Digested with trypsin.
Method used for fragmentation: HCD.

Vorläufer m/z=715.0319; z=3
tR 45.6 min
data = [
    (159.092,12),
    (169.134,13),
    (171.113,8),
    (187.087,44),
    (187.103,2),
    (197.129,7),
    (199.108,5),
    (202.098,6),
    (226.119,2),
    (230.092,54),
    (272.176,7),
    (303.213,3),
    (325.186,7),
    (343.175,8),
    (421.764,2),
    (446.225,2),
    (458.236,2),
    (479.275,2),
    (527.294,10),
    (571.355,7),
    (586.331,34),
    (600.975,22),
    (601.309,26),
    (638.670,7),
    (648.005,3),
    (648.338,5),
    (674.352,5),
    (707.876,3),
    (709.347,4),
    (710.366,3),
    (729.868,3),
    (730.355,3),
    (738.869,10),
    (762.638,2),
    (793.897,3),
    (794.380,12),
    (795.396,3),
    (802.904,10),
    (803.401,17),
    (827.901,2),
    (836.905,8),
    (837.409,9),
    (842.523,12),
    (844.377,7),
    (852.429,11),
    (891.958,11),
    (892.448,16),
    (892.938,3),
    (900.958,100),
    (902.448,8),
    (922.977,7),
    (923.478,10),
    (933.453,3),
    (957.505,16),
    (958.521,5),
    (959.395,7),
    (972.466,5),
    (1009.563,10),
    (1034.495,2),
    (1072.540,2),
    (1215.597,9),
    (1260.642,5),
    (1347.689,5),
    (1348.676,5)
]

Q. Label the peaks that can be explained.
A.
- y2, 303.213
- y5, 586.331
- y7, 842.523
- y7^2, 421.764
- y8^2, 479.275
- y11, 1260.642
- y12, 1347.689
- y12^2, 674.352
- y13^2, 738.869
- y14^2, 802.904
- y15^2, 852.429
- y16^2, 900.958
- y16^3, 600.975
- y17^2, 957.505
- y17^3, 638.670
- b1, 230.092
- b2, 343.175
- b14^2, 827.901
- y13-18^2, 729.868
- y13-17^2, 730.355
- y14-18^2, 793.897
- y14-17^2, 794.380
- y16-18^2, 891.958
- y16-17^2, 892.448
- a1, 202.098
- prec-17^3, 709.347
- PV-28 internal, 169.134
- PV internal, 197.129
- PVQ internal, 325.186
- Imm-W, 159.092
- y16^3 isotope, 601.309
- y14^2 isotope, 803.401

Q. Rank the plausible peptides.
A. [+43.0058]-WLPVQESSTDDKKPGERK [confident, 99%]